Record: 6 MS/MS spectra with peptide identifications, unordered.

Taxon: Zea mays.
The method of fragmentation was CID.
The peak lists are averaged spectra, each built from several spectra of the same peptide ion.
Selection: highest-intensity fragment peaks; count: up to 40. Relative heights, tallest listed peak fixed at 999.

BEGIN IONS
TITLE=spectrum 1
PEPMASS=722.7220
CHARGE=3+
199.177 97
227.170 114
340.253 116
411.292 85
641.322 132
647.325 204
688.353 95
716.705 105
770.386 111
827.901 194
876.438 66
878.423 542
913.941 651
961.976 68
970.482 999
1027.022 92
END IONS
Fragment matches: 688.353 -> y6 | 770.386 -> y14^2+ | 827.901 -> y15^2+ | 878.423 -> y16^2+ | 913.941 -> y17^2+ | 970.482 -> y18^2+ | 647.325 -> y18^3+ | 1027.022 -> y19^2+ | 227.170 -> b2 | 340.253 -> b3 | 411.292 -> b4 | 961.976 -> y18-NH3^2+ | 199.177 -> a2 | 716.705 -> parent-H2O^3+
Proposed sequence: IILATDNDRPGQALAEELAR (probable, 90%)
Modifications: none
Explained intensity: 95%
Bonds covered: 7 of 19

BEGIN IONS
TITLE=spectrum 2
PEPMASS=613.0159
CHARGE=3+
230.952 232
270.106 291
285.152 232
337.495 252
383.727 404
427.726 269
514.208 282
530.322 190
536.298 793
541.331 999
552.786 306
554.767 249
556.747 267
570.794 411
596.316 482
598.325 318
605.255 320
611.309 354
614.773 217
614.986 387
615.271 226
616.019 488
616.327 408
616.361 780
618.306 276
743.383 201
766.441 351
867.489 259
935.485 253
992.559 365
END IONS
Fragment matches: 541.331 -> y5 | 766.441 -> y7 | 383.727 -> y7^2+ | 867.489 -> y8 | 596.316 -> b5 | 743.383 -> b6 | 536.298 -> b9^2+ | 427.726 -> b7-NH3^2+
Proposed sequence: IRDPNFKVTPQPPLSK (probable, 90%)
Modifications: none
Explained intensity: 35%
Bonds covered: 5 of 15
Protein match: Phosphoenolpyruvate carboxylase 1 (PEP1, P04711)
Protein positions: 912-927

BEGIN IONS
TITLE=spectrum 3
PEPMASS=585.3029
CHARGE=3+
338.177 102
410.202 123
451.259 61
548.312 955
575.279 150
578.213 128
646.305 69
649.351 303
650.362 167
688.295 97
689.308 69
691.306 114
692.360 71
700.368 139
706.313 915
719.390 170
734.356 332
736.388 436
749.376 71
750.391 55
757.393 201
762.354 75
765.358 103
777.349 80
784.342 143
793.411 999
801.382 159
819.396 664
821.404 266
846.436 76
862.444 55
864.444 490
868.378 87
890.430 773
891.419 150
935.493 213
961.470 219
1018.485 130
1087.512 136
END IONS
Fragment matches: 338.177 -> y2 | 451.259 -> y3 | 548.312 -> y4 | 649.351 -> y5 | 736.388 -> y6 | 793.411 -> y7 | 864.444 -> y8 | 575.279 -> b5 | 706.313 -> b6 | 819.396 -> b7 | 410.202 -> b7^2+ | 890.430 -> b8 | 961.470 -> b9 | 1018.485 -> b10 | 846.436 -> y8-H2O | 688.295 -> b6-H2O | 801.382 -> b7-H2O | 1087.512 -> b11-H2O | 862.444 -> a8 | 578.213 -> int. PFDSM | 691.306 -> int. PFDSMI | 650.362 -> y5 13C | 689.308 -> b6-H2O 13C | 891.419 -> b8 13C
Proposed sequence: KPFDSMIAAGSTPLYR (confident, 99%)
Modifications: none
Explained intensity: 78%
Bonds covered: 10 of 15

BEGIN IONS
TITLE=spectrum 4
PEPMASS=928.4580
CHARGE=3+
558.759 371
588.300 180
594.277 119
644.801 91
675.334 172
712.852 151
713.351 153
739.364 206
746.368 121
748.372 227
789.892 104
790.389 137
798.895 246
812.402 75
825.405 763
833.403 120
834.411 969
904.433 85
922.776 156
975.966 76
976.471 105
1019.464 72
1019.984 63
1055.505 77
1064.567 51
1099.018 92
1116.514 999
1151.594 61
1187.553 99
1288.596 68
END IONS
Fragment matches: 588.300 -> y6 | 675.334 -> y7 | 746.368 -> y8 | 833.403 -> y9 | 904.433 -> y10 | 1019.464 -> y11 | 1116.514 -> y12 | 558.759 -> y12^2+ | 1187.553 -> y13 | 594.277 -> y13^2+ | 1288.596 -> y14 | 644.801 -> y14^2+ | 1064.567 -> b10 | 1151.594 -> b11 | 712.852 -> b13^2+ | 748.372 -> b14^2+ | 798.895 -> b15^2+ | 834.411 -> b16^2+ | 975.966 -> b19^2+ | 739.364 -> b14-H2O^2+ | 789.892 -> b15-H2O^2+ | 790.389 -> b15-NH3^2+ | 825.405 -> b16-H2O^2+ | 922.776 -> parent-NH3^3+ | 713.351 -> b13^2+ 13C | 976.471 -> b19^2+ 13C
Proposed sequence: KPHTSTADLLSWSATAPDASASPAASSR (probable, 90%)
Modifications: none
Explained intensity: 95%
Bonds covered: 12 of 27

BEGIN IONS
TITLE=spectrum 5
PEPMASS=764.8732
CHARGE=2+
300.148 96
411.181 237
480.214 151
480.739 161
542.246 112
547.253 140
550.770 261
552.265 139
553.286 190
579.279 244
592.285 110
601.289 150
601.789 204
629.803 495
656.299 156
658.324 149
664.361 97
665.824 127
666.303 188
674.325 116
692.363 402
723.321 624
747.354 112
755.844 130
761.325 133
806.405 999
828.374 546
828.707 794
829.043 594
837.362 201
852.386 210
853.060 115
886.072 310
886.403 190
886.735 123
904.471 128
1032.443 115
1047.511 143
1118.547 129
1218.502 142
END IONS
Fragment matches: 411.181 -> y4 | 723.321 -> y8 | 837.362 -> y9 | 480.214 -> b5 | 579.279 -> b6 | 692.363 -> b7 | 806.405 -> b8 | 480.739 -> b10^2+ | 1047.511 -> b11 | 1118.547 -> b12 | 674.325 -> b15^2+ | 550.770 -> b12-H2O^2+ | 601.289 -> b13-H2O^2+ | 601.789 -> b13-NH3^2+ | 629.803 -> b14-H2O^2+ | 664.361 -> a7
Proposed sequence: HEGGVVINPGSATGAY (confident, 99%)
Modifications: none
Explained intensity: 48%
Bonds covered: 8 of 15

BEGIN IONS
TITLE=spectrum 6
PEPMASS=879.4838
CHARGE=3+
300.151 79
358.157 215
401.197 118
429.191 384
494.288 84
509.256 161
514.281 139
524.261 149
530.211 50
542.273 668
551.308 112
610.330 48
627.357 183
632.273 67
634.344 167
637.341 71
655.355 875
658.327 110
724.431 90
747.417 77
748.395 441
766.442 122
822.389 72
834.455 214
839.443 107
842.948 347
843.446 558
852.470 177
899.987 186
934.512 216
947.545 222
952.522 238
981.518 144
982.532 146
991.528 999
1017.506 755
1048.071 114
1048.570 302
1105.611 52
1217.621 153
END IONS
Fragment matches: 514.281 -> y4 | 658.327 -> y6 | 1017.506 -> y9 | 509.256 -> y9^2+ | 1217.621 -> y11 | 842.948 -> y16^2+ | 991.528 -> y19^2+ | 1048.071 -> y20^2+ | 300.151 -> b3 | 429.191 -> b4 | 542.273 -> b5 | 655.355 -> b6 | 839.443 -> b8 | 952.522 -> b9 | 982.532 -> y19-H2O^2+ | 524.261 -> b5-H2O | 637.341 -> b6-H2O | 934.512 -> b9-H2O | 401.197 -> a4 | 627.357 -> a6 | 358.157 -> int. DEL | 494.288 -> int. PSLPV | 551.308 -> int. PSLPVG | 843.446 -> y16^2+ 13C
Proposed sequence: LADELLPSLPVGTISLPVYSGVHMK (probable, 90%)
Modifications: none
Explained intensity: 74%
Bonds covered: 10 of 24